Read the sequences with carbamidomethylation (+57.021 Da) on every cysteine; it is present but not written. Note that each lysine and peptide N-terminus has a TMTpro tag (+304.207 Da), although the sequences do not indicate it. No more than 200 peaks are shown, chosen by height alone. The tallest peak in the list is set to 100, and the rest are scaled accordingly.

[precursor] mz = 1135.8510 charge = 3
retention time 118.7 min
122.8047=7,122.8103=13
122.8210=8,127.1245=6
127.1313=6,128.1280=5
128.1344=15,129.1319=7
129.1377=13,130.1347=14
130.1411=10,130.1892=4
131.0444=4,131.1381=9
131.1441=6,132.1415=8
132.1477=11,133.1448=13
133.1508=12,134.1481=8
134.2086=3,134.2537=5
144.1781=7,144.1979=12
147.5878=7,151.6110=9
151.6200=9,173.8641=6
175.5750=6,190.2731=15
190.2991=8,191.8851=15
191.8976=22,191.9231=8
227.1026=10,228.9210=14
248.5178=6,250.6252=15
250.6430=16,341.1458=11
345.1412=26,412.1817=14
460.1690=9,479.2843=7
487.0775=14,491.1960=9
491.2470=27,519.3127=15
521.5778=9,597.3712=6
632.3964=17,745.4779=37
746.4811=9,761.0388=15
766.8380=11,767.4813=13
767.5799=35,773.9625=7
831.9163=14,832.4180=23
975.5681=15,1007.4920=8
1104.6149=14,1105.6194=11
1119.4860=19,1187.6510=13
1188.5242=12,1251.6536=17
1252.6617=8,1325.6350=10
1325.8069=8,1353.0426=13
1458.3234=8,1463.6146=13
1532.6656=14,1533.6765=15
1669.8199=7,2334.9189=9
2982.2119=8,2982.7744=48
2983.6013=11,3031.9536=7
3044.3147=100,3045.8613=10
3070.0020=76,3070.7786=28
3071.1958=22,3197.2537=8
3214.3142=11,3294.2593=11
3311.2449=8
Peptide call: VDIITEEM[+15.9949]PENALPS[+79.9663]DEDDKDPND
Estimated confidence: strong, 90%
Mods: oxidation on M8 and phosphorylation on S15
Formula: C127[13C]14H224N29[15N]4O59PS
Precursor mass error: -1.2 ppm
Share of listed intensity explained: 30%
Cleavages seen: 9 of 23
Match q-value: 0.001
Neutral mass: 3404.531 Da
Cleavage: one end was not made by the enzyme
Annotation: b4 745.4779, y3 345.1412, b3 632.3964, b8 1251.6536, b6 975.5681, y11-98+i 1533.6765, tag reporter 128.1344, b2 519.3127, tag reporter 130.1347, b7 1104.6149, y11-98 1532.6656, tag reporter 129.1377, tag reporter 133.1448, b8-64 1187.6510, tag reporter 133.1508, y11-98^2 766.8380, tag reporter 132.1477, b7+i 1105.6194, tag reporter 130.1411, b4+i 746.4811, tag reporter 131.1381, y4 460.1690, y6 1007.4920, b8+i 1252.6617, tag reporter 132.1415, tag reporter 134.1481, tag reporter 129.1319, tag reporter 131.1441, tag reporter 127.1313, tag reporter 127.1245, tag reporter 128.1280

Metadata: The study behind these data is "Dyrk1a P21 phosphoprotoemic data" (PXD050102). Sampled organism(s): Mus musculus. Experimental condition: material: whole brain; time: postnatal day 21; extract: phosphopeptide immunoaffinity enrichment. Digestion protease: trypsin. Instrument = Orbitrap Fusion; fragmentation = HCD.